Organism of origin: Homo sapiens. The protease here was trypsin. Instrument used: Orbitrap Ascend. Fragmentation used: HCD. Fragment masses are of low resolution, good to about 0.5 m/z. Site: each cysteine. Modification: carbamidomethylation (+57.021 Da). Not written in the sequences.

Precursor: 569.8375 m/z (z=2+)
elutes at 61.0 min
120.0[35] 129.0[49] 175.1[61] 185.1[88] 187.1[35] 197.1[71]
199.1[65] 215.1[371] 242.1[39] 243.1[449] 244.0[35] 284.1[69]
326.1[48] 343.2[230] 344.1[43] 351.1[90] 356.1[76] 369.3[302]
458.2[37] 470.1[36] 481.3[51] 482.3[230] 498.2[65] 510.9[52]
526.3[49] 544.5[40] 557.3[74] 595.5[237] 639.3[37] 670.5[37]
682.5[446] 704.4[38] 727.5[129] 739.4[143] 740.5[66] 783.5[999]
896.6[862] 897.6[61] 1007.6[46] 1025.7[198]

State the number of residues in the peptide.
10 amino acid residues.

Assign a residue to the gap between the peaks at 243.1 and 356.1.
gap=113.0; residue=leucine or isoleucine (L/I); residue mass=113.1

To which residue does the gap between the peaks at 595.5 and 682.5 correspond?
Measured gap 87.0 versus residue mass 87.0: a match to serine (S).

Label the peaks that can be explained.
y1 185.1, a2 215.1, b2 243.1, y3-18 351.1, b3 356.1, y3 369.3, y4 482.3, b5-18 526.3, y5 595.5, b6-18 639.3, y6 682.5, y7 783.5, y8 896.6, y8 13C 897.6, y9-18 1007.6, y9 1025.7

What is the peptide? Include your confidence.
IEITSLLPSR(+10.01) (confidence 0.99)

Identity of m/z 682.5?
That peak, m/z 682.5, is y6: the last 6 residues (SLLPSR), charge 1+.

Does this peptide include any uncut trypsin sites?
It has none.

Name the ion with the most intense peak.
The peak at m/z 783.5 is assigned to y7, which represents the last 7 residues (TSLLPSR), charge 1+.

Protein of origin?
Nucleoporin Nup43 (NUP43, Q8NFH3), residues 340 to 349.